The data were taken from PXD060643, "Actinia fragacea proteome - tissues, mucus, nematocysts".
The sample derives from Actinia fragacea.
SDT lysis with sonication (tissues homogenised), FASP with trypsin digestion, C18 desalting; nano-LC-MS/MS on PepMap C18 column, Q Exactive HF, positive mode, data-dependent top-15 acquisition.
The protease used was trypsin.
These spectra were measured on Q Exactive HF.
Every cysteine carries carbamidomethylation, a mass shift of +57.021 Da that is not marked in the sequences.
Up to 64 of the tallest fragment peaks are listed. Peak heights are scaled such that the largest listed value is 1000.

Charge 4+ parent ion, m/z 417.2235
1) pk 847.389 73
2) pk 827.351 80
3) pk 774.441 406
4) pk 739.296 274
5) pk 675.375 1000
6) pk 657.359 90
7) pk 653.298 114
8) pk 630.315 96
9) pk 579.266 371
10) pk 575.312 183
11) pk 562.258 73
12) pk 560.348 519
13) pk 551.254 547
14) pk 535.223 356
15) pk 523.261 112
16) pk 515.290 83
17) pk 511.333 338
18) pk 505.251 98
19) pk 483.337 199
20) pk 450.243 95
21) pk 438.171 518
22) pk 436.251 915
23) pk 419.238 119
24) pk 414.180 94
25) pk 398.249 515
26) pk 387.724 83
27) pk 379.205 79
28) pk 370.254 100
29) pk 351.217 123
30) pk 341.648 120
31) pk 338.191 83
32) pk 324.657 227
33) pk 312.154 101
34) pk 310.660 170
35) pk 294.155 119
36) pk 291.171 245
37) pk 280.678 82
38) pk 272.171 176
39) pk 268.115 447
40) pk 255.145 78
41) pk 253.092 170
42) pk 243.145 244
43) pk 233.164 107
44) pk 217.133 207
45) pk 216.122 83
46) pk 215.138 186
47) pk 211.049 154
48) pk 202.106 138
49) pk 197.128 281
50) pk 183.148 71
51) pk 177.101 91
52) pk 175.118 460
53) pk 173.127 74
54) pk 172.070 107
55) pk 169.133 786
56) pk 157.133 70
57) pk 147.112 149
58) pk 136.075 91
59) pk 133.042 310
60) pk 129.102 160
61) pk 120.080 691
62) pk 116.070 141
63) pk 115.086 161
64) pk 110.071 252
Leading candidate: ANHDIPFPVDGTVKR
Assignment confidence: 99%
Modifications: none
Monoisotopic mass: 1664.8635 Da
Cleavages seen: 8 of 14
From protein: Hemicentin-1-like (LOC116297261, A0A6P8I0R0)
Position in protein: 775-789
Neutral mass: 1664.865 Da
Peak labels:
175.118	y1
560.348	y5
280.678	y5^2
675.375	y6
338.191	y6^2
774.441	y7
387.724	y7^2
436.251	y8^2
291.171	y8^3
438.171	b4
551.254	b5
324.657	b6^2
657.359	y6-H2O
523.261	a5
169.133	int(PV-CO)
197.128	int(PV)
253.092	int(HD)
312.154	int(PVD)
110.071	imm H
120.080	imm F